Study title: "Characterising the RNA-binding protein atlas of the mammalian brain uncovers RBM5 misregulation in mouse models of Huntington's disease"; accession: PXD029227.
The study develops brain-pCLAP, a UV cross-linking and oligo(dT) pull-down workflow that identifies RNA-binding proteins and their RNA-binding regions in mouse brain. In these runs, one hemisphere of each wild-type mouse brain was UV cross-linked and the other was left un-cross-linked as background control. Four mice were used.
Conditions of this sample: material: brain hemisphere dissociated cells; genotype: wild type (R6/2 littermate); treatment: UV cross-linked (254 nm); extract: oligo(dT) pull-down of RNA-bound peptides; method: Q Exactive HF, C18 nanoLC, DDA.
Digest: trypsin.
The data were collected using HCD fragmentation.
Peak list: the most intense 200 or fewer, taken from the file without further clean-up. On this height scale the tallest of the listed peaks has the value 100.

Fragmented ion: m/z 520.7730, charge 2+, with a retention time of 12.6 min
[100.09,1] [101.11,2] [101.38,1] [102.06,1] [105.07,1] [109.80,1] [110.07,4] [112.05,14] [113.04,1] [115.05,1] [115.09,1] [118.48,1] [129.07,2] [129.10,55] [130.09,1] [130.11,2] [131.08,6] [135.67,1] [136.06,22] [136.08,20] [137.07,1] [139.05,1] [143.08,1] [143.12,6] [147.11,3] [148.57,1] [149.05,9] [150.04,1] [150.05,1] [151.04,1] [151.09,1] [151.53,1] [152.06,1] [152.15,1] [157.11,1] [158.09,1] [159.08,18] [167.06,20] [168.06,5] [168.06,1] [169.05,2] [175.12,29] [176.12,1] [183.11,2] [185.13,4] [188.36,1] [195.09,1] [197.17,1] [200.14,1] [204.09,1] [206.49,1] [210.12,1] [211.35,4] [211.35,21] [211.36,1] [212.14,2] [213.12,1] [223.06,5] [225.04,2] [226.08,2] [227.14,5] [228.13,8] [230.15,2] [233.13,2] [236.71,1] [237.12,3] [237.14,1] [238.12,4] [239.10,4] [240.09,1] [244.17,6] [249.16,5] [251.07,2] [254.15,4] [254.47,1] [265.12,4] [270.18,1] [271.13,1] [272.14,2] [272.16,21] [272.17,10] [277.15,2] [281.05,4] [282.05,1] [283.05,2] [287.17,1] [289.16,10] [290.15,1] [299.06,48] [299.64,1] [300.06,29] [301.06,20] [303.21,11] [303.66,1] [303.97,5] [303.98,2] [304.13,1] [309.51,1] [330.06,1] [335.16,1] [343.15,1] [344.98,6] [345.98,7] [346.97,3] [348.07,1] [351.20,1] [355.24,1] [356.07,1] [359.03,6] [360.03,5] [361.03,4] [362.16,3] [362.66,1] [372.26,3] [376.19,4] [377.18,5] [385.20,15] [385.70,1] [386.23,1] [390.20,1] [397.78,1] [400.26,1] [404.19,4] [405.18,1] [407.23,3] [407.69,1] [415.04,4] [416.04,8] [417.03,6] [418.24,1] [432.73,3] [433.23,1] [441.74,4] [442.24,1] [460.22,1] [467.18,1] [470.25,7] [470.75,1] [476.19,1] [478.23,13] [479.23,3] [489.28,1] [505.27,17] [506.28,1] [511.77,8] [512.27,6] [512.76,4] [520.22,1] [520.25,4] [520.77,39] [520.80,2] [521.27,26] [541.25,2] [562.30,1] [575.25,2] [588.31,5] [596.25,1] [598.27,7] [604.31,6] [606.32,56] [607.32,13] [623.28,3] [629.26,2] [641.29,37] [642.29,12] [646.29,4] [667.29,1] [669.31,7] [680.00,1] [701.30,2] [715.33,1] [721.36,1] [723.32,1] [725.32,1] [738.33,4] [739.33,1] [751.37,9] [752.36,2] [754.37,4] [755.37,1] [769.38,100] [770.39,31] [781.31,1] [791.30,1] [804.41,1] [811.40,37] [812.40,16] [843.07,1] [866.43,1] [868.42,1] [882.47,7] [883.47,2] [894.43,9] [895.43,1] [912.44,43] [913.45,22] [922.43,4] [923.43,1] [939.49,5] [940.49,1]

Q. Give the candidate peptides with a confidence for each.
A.
1. TGIYTSDRK (confidence 0.99)

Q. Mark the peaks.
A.
imm. K 101.11
y1-H2O 129.10
y1-NH3 130.09
y1-H2O+i 130.11
a2 131.08
imm. Y 136.08
y1 147.11
b2 159.08
a3 244.17
b3-H2O 254.15
b3 272.16
y2 303.21
y5^2 303.66
y6-H2O^2 376.19
y6^2 385.20
y6^2+i 385.70
y3 418.24
y7-H2O^2 432.73
y7-H2O^2+i 433.23
y7^2 441.74
y7^2+i 442.24
int. TSDR 460.22
int. YTSD 467.18
y8^2 470.25
y8^2+i 470.75
y4 505.27
y4+i 506.28
p-H2O^2 511.77
p-H2O^2+i 512.27
p^2 520.77
p^2+i 521.27
y5-H2O 588.31
y5 606.32
y5+i 607.32
b7 738.33
b7+i 739.33
y6-H2O 751.37
y6-NH3 752.36
y6 769.38
y6+i 770.39
y7 882.47
y7+i 883.47
b8 894.43
b8+i 895.43
y8 939.49
y8+i 940.49

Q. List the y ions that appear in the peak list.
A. y1, y2, y3, y4, y5, y6, y7 and y8.

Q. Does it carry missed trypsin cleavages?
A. 1 found, after R8.

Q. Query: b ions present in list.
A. b2, b3, b7 and b8.